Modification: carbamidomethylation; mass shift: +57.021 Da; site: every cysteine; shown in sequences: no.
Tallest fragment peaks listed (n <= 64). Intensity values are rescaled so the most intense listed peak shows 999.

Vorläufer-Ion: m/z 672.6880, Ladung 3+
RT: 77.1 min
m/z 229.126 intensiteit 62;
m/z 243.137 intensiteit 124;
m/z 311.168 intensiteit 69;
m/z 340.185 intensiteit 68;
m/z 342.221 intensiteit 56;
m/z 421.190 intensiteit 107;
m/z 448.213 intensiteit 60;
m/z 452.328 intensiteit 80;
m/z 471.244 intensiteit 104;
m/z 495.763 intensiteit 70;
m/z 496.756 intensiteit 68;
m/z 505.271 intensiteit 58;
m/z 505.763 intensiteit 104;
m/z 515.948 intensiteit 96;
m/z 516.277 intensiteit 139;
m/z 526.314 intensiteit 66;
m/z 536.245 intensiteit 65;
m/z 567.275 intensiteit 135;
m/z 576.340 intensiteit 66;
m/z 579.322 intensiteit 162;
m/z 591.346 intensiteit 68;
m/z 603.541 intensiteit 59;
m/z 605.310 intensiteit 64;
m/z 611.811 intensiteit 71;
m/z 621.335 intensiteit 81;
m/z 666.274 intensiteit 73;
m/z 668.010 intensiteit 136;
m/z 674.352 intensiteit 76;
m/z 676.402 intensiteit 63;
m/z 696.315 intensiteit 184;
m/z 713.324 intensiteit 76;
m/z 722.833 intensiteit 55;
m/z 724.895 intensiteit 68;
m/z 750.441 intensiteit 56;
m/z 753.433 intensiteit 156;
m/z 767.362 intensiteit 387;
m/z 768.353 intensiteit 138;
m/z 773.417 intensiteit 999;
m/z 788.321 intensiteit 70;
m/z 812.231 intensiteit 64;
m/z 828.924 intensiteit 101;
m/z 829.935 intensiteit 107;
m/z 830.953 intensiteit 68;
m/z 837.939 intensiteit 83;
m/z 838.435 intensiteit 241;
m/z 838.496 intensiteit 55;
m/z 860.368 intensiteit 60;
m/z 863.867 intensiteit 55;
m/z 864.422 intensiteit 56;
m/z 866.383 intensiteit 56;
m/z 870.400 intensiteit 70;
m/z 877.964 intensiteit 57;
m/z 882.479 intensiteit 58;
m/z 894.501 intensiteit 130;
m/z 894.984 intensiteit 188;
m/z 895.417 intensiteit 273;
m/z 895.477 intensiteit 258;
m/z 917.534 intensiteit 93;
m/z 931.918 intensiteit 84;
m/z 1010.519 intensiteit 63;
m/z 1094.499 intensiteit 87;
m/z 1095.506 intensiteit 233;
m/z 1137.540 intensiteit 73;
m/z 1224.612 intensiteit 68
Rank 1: DIIEPLLKPQWYVNCK
Posterior probability: 90%
Other possibilities: none in contention
Chemical formula: C94H146N22O25S
Intensity explained: 23%
Cleavages seen: 6 of 15
Residues the ladder does not order: D1-I3, P9-V13, N14-K16
Labelled peaks: 421.190 = y3 | 1094.499 = y8 | 611.811 = y9++ | 724.895 = y11++ | 773.417 = y12++ | 837.939 = y13++ | 471.244 = b4 | 828.924 = y13-H2O++ | 340.185 = int(IEP)

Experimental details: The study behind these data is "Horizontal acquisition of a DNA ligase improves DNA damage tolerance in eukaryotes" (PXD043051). Material from Adineta vaga was analysed. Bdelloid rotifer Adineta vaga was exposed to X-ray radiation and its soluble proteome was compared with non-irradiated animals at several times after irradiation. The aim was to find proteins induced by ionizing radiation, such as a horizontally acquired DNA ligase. Sample details: material: whole animal soluble protein extract. Enzymatic digestion was performed using trypsin. Mass spectrometer used: timsTOF Pro.